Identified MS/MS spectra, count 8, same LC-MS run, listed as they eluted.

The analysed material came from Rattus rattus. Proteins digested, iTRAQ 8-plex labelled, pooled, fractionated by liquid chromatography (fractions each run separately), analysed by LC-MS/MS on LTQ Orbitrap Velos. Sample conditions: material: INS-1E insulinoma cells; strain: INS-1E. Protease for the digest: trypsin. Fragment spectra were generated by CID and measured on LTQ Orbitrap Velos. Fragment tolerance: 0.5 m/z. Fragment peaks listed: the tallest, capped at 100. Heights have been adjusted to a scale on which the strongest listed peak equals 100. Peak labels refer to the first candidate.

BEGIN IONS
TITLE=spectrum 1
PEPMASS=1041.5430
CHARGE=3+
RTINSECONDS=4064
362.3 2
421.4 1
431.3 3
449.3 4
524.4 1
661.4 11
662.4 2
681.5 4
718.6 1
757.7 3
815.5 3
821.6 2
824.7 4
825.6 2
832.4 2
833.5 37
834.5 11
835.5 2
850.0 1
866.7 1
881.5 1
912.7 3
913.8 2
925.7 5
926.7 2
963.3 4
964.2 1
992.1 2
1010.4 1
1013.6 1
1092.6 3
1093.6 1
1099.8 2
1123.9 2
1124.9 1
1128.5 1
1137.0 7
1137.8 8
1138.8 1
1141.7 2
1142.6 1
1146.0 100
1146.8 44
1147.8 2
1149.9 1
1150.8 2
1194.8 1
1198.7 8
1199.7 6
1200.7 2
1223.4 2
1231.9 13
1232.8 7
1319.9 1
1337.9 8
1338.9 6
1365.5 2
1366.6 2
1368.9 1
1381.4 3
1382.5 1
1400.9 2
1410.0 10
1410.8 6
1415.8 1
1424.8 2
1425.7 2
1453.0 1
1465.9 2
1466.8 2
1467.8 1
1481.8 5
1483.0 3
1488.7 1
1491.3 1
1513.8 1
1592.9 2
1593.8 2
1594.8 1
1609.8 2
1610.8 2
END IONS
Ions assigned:
| m/z | ion |
|---|---|
| 824.7 | y7 |
| 925.7 | y8 |
| 1198.7 | y11 |
| 1424.8 | y13 |
| 1481.8 | y14 |
| 1146.0 | y21++ |
| 1231.9 | y23++ |
| 1337.9 | y25++ |
| 1381.4 | y26++ |
| 362.3 | b1 |
| 449.3 | b2 |
| 661.4 | b4 |
| 833.5 | b6 |
| 963.3 | b16++ |
| 1099.8 | b19++ |
| 431.3 | b2-H2O |
| 815.5 | b6-H2O |
| 1410.0 | b25-NH3++ |
| 662.4 | b4 isotope |
| 825.6 | y7 isotope |
| 834.5 | b6 isotope |
| 926.7 | y8 isotope |
| 1199.7 | y11 isotope |
| 1425.7 | y13 isotope |
| 1483.0 | y14 isotope |
Peptide: [iTRAQ8plex]-GSPDGDPARNLEQGPEGSETPIQVVLR, fairly high
Share of listed intensity explained: 61% | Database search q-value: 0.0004 | Protein: Kinesin-like protein (Kif12, G3V6Y3) | Residues: 5-31 | Observed mass: 3121.607 Da | Order taken from the database: P3-D4, G5-D6, P7-Q13, P15-E16, G17-E19, P21-R27

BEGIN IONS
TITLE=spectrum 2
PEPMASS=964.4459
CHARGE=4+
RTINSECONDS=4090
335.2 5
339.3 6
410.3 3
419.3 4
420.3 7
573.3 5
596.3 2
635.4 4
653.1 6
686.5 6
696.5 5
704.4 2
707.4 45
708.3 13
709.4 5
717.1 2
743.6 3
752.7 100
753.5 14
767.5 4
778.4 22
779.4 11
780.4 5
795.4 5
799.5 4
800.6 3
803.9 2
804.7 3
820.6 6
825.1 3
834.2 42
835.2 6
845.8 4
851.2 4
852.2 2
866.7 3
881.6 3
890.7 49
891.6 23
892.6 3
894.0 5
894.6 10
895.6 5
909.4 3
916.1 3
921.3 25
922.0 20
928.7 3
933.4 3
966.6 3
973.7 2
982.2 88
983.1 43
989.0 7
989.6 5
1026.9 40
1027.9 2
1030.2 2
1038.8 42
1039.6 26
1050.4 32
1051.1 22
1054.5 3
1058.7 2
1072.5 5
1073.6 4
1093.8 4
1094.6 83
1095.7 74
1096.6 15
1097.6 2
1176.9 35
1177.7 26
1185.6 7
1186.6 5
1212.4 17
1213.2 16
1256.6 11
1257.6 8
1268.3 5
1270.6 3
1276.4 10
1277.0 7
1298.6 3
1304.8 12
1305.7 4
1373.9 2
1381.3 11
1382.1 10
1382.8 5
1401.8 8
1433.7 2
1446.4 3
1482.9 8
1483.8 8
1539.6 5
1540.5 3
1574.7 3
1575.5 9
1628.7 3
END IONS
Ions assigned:
| m/z | ion |
|---|---|
| 335.2 | y2 |
| 707.4 | y5 |
| 778.4 | y6 |
| 1054.5 | y8 |
| 1270.6 | y10 |
| 933.4 | y16++ |
| 982.2 | y17++ |
| 1038.8 | y18++ |
| 1176.9 | y20++ |
| 1212.4 | y21++ |
| 1276.4 | y22++ |
| 1381.3 | y24++ |
| 921.3 | y24+++ |
| 419.3 | b1 |
| 635.4 | b3 |
| 795.4 | b4 |
| 894.6 | b5 |
| 1094.6 | b7 |
| 1304.8 | b9 |
| 752.7 | b11++ |
| 834.2 | b12++ |
| 1482.9 | b24++ |
| 767.5 | a4 |
| 708.3 | y5 isotope |
| 779.4 | y6 isotope |
| 895.6 | b5 isotope |
| 1305.7 | b9 isotope |
Peptide: [iTRAQ8plex]-NSEC[Carbamidomethyl]VAEPIQAYIIPSGDAHQSEYIAPC[Carbamidomethyl]DC[Carbamidomethyl]R, high
Share of listed intensity explained: 48% | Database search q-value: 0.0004 | Protein: Xaa-Pro aminopeptidase 1 (Xpnpep1, O54975) | Residues: 19-49 | Observed mass: 3853.754 Da | Order taken from the database: S2-E3, A6-E7, P8-I9, S16-Q21, S22-E23, P27-D29, C30-R31

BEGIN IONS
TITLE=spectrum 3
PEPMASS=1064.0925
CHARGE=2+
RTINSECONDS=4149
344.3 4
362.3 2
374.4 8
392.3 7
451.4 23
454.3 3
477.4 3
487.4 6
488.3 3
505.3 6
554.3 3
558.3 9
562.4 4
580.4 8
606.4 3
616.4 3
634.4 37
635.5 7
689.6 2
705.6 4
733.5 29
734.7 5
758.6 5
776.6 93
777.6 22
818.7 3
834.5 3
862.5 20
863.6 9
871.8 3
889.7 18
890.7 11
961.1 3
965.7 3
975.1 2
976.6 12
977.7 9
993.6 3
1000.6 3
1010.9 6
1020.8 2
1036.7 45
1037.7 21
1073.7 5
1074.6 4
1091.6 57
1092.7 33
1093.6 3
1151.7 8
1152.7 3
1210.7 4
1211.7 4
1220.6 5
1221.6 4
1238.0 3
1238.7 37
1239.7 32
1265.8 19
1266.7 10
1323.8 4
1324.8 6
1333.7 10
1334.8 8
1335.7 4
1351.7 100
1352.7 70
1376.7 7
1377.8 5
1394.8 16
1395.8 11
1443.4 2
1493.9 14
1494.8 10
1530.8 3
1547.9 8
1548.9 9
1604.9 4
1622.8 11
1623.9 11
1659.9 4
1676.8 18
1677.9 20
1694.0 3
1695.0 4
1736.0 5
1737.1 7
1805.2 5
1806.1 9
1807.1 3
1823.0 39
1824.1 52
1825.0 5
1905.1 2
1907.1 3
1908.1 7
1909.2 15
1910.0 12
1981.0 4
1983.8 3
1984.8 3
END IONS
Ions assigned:
| m/z | ion |
|---|---|
| 451.4 | y1 |
| 580.4 | y2 |
| 776.6 | y4 |
| 889.7 | y5 |
| 1036.7 | y6 |
| 1151.7 | y7 |
| 1265.8 | y8 |
| 1394.8 | y9 |
| 1493.9 | y10 |
| 1622.8 | y11 |
| 1736.0 | y12 |
| 392.3 | b1 |
| 505.3 | b2 |
| 634.4 | b3 |
| 733.5 | b4 |
| 862.5 | b5 |
| 976.6 | b6 |
| 1091.6 | b7 |
| 1238.7 | b8 |
| 1351.7 | b9 |
| 1547.9 | b11 |
| 1676.8 | b12 |
| 562.4 | y2-H2O |
| 758.6 | y4-H2O |
| 1376.7 | y9-H2O |
| 1604.9 | y11-H2O |
| 487.4 | b2-H2O |
| 616.4 | b3-H2O |
| 1073.7 | b7-H2O |
| 1220.6 | b8-H2O |
| 1333.7 | b9-H2O |
| 1530.8 | b11-NH3 |
| 1659.9 | b12-NH3 |
| 477.4 | a2 |
| 606.4 | a3 |
| 705.6 | a4 |
| 834.5 | a5 |
| 1210.7 | a8 |
| 1323.8 | a9 |
| 635.5 | b3 isotope |
| 734.7 | b4 isotope |
| 777.6 | y4 isotope |
| 863.6 | b5 isotope |
| 890.7 | y5 isotope |
| 977.7 | b6 isotope |
| 1037.7 | y6 isotope |
| 1092.7 | b7 isotope |
| 1152.7 | y7 isotope |
| 1239.7 | b8 isotope |
| 1266.7 | y8 isotope |
| 1352.7 | b9 isotope |
| 1395.8 | y9 isotope |
| 1494.8 | y10 isotope |
| 1548.9 | b11 isotope |
| 1623.9 | y11 isotope |
| 1677.9 | b12 isotope |
Peptide: [iTRAQ8plex]-SIEVENDFLPVEK[iTRAQ8plex], high
Share of listed intensity explained: 77% | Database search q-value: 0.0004 | Protein: SH3 domain-containing kinase-binding protein 1 (Sh3kbp1, Q925Q9) | Residues: 274-286 | Observed mass: 2126.170 Da | Order taken from the database: P10-V11

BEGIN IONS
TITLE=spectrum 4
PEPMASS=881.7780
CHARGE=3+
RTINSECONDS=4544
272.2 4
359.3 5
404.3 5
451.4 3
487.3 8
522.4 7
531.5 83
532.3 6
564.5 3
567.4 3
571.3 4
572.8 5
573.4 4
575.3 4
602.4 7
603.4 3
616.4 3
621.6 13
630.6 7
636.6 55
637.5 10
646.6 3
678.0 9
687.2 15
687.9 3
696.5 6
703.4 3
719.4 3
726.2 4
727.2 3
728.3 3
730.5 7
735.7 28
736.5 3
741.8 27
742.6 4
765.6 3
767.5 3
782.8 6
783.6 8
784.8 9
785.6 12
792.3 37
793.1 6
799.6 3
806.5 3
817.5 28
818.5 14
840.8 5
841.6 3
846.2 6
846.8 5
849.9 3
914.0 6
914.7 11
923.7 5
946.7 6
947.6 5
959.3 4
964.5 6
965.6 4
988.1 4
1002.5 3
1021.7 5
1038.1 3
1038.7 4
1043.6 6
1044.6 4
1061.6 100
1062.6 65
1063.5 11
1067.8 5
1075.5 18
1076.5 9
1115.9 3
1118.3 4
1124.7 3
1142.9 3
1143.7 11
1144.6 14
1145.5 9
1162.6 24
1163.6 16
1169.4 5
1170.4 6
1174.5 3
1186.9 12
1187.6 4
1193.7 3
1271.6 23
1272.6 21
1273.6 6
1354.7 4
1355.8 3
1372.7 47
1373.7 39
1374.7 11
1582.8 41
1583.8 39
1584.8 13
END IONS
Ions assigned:
| m/z | ion |
|---|---|
| 272.2 | y2 |
| 359.3 | y3 |
| 487.3 | y4 |
| 602.4 | y5 |
| 730.5 | y6 |
| 817.5 | y7 |
| 964.5 | y8 |
| 1061.6 | y9 |
| 531.5 | y9++ |
| 1174.5 | y10 |
| 1271.6 | y11 |
| 636.6 | y11++ |
| 741.8 | y13++ |
| 784.8 | y14++ |
| 404.3 | b1 |
| 567.4 | b2 |
| 696.5 | b3 |
| 783.6 | b4 |
| 1075.5 | b6 |
| 1162.6 | b7 |
| 1372.7 | b9 |
| 735.7 | b10++ |
| 1582.8 | b11 |
| 792.3 | b11++ |
| 914.0 | b13++ |
| 1021.7 | b15++ |
| 1186.9 | b18++ |
| 1043.6 | y9-H2O |
| 1144.6 | b7-H2O |
| 1354.7 | b9-H2O |
| 603.4 | y5 isotope |
| 818.5 | y7 isotope |
| 965.6 | y8 isotope |
| 1062.6 | y9 isotope |
| 1076.5 | b6 isotope |
| 1145.5 | b7-H2O isotope |
| 1163.6 | b7 isotope |
| 1272.6 | y11 isotope |
| 1355.8 | b9-H2O isotope |
| 1373.7 | b9 isotope |
| 1583.8 | b11 isotope |
Peptide: [iTRAQ8plex]-VYESYESPLPIPFSQDQSPR, high
Share of listed intensity explained: 73% | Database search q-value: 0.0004 | Protein: tRNA-splicing endonuclease subunit Sen2 (Tsen2, Q5M954) | Residues: 15-34 | Observed mass: 2642.312 Da | Order taken from the database: Y5-E6, P8-L9, P19-R20

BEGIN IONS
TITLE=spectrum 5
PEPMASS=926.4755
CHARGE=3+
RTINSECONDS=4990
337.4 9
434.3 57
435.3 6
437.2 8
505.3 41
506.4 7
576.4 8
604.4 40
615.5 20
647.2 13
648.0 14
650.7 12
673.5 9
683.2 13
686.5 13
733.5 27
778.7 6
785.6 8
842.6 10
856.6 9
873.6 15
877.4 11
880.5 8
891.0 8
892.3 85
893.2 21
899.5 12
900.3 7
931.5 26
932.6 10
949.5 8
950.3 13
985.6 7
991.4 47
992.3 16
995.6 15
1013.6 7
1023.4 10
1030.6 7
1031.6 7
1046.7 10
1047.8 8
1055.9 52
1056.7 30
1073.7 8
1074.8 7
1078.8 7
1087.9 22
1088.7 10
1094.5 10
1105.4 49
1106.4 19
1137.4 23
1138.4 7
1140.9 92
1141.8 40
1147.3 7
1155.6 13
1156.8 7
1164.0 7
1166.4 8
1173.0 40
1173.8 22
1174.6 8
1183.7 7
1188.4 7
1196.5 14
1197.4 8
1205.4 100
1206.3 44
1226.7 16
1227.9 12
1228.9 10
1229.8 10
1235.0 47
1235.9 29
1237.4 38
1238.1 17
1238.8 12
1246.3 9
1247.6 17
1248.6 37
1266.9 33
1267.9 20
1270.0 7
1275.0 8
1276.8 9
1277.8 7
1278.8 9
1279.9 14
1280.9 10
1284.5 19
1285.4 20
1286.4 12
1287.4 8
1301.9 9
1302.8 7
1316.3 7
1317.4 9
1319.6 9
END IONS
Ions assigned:
| m/z | ion |
|---|---|
| 673.5 | y6 |
| 337.4 | y6++ |
| 873.6 | y8 |
| 1073.7 | y10 |
| 778.7 | y16++ |
| 842.6 | y17++ |
| 892.3 | y18++ |
| 949.5 | y19++ |
| 1023.4 | y20++ |
| 1087.9 | y21++ |
| 1137.4 | y22++ |
| 1173.0 | y23++ |
| 434.3 | b1 |
| 505.3 | b2 |
| 604.4 | b3 |
| 733.5 | b4 |
| 880.5 | b5 |
| 995.6 | b6 |
| 1266.9 | b22++ |
| 1155.6 | y11-NH3 |
| 1226.7 | y12-NH3 |
| 576.4 | a3 |
| 435.3 | b1 isotope |
| 506.4 | b2 isotope |
| 1074.8 | y10 isotope |
| 1156.8 | y11-NH3 isotope |
| 1227.9 | y12-NH3 isotope |
Peptide: [iTRAQ8plex]-EAVEM[Oxidation]DVQAAAVAVAEAEARAEAR, high
Share of listed intensity explained: 30% | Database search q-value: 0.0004 | Observed mass: 2776.405 Da | Order taken from the database: A9-V14, A15-E16, A17-E18, A19-E22, A23-R24

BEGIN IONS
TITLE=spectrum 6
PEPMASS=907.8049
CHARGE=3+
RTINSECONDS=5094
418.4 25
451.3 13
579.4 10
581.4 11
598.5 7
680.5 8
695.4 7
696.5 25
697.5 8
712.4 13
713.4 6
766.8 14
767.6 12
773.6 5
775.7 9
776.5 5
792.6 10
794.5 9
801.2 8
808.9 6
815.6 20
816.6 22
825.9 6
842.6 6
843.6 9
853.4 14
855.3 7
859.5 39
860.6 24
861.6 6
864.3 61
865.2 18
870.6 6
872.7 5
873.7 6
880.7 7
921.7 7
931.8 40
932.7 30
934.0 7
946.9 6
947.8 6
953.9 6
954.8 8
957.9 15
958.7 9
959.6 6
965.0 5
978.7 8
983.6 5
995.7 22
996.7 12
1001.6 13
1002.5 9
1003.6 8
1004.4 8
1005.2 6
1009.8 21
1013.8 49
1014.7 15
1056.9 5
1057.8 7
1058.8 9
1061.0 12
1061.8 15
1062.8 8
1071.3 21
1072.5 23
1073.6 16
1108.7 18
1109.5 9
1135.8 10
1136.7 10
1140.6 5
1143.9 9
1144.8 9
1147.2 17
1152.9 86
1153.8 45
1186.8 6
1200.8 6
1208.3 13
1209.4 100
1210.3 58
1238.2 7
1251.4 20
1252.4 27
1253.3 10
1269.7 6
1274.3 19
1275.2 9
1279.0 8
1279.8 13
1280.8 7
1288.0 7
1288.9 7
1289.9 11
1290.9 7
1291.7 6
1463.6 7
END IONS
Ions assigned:
| m/z | ion |
|---|---|
| 815.6 | y6 |
| 1001.6 | y8 |
| 579.4 | y9++ |
| 864.3 | y14++ |
| 921.7 | y15++ |
| 1013.8 | y17++ |
| 696.5 | b3 |
| 995.7 | b6 |
| 1108.7 | b7 |
| 1274.3 | b19++ |
| 983.6 | y8-H2O |
| 1140.6 | y9-NH3 |
| 418.4 | b1 or y3 |
| 581.4 | b2 or y4 |
| 1071.3 | y18++ or b16++ |
| 1152.9 | b17++ or y19++ |
| 697.5 | b3 isotope |
| 996.7 | b6 isotope |
| 1002.5 | y8 isotope |
Peptide: [iTRAQ8plex]-IYDALDITLIERGESFYQDR, high
Share of listed intensity explained: 29% | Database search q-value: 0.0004 | Protein: Arginine--tRNA ligase, cytoplasmic (Rars1, P40329) | Residues: 322-341 | Observed mass: 2720.393 Da | Order taken from the database: I1-D3, A4-L5, T8-E11, G13-E14, S15-D19

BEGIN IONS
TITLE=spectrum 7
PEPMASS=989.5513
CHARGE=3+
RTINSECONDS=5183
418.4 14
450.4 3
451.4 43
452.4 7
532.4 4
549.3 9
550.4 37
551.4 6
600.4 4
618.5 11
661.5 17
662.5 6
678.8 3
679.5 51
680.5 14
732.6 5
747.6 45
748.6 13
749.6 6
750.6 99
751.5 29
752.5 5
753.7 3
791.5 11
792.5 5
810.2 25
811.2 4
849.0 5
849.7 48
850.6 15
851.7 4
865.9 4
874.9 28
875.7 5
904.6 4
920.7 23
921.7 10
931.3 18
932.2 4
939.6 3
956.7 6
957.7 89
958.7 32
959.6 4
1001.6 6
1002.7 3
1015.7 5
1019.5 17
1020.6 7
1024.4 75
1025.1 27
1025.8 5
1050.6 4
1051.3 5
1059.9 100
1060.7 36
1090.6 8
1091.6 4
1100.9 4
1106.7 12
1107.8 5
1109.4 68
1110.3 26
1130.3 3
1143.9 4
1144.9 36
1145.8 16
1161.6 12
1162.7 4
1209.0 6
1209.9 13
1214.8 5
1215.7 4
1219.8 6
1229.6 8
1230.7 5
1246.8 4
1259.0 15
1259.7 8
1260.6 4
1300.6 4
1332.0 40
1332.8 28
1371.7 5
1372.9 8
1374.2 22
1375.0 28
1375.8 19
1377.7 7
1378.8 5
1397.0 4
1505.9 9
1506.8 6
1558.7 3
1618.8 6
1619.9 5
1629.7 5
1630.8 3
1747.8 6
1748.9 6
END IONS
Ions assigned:
| m/z | ion |
|---|---|
| 451.4 | y1 |
| 550.4 | y2 |
| 679.5 | y3 |
| 750.6 | y4 |
| 849.7 | y5 |
| 920.7 | y6 |
| 1106.7 | y8 |
| 1219.8 | y9 |
| 418.4 | b1 |
| 618.5 | b3 |
| 747.6 | b4 |
| 957.7 | b6 |
| 1214.8 | b8 |
| 1377.7 | b9 |
| 1505.9 | b10 |
| 810.2 | b11++ |
| 874.9 | b12++ |
| 931.3 | b13++ |
| 1024.4 | b15++ |
| 1059.9 | b16++ |
| 1109.4 | b17++ |
| 1144.9 | b18++ |
| 1259.0 | b20++ |
| 661.5 | y3-H2O |
| 732.6 | y4-H2O |
| 452.4 | y1 isotope |
| 551.4 | y2 isotope |
| 680.5 | y3 isotope |
| 748.6 | b4 isotope |
| 751.5 | y4 isotope |
| 850.6 | y5 isotope |
| 921.7 | y6 isotope |
| 958.7 | b6 isotope |
| 1107.8 | y8 isotope |
| 1215.7 | b8 isotope |
| 1378.8 | b9 isotope |
| 1506.8 | b10 isotope |
Peptide: [iTRAQ8plex]-LSLEPLPC[Carbamidomethyl]YQLELDAAVAEVK[iTRAQ8plex], high
Share of listed intensity explained: 66% | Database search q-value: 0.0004 | Protein: NudC domain-containing protein 1 (Nudcd1, A0A9K3Y8F7) | Residues: 24-44 | Observed mass: 2965.632 Da | Order taken from the database: S2-L3, P5-L6, P7-C8, D14-A15

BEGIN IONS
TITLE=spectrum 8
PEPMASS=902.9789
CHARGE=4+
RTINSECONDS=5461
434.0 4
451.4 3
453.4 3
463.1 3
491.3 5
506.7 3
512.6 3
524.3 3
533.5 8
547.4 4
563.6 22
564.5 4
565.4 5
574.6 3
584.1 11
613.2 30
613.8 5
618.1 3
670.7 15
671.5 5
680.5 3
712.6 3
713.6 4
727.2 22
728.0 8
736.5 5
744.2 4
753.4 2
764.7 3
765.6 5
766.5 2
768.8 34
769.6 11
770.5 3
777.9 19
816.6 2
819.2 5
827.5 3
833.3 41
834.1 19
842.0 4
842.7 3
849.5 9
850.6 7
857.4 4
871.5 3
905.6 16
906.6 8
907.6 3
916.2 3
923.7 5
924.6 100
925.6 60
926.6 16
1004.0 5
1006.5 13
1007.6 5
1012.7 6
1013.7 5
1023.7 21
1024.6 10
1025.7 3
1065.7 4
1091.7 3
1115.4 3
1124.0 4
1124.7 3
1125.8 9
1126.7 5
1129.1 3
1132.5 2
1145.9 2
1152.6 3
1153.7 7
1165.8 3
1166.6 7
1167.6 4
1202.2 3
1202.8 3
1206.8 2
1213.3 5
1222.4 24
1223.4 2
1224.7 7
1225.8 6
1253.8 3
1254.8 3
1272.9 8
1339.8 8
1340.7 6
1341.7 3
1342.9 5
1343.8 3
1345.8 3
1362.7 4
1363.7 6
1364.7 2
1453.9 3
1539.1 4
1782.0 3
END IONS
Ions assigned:
| m/z | ion |
|---|---|
| 565.4 | y4 |
| 680.5 | y5 |
| 905.6 | y7 |
| 1006.5 | y8 |
| 1222.4 | y21++ |
| 1065.7 | b7 |
| 533.5 | b7++ |
| 1166.6 | b8 |
| 584.1 | b8++ |
| 1362.7 | b10 |
| 924.6 | b14++ |
| 906.6 | y7 isotope |
| 1007.6 | y8 isotope |
| 1167.6 | b8 isotope |
Peptide: [iTRAQ8plex]-LEAFTQATPVPLEFVQQAQSLTPQDYNLR, fairly high
Share of listed intensity explained: 26% | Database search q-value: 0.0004 | Protein: Protein PRRC1 (Prrc1, Q3T1I4) | Residues: 358-386 | Observed mass: 3607.886 Da | Order taken from the database: L1-A7, P9-V10, P11-F14, V15-L21, P23-Q24, Y26-R29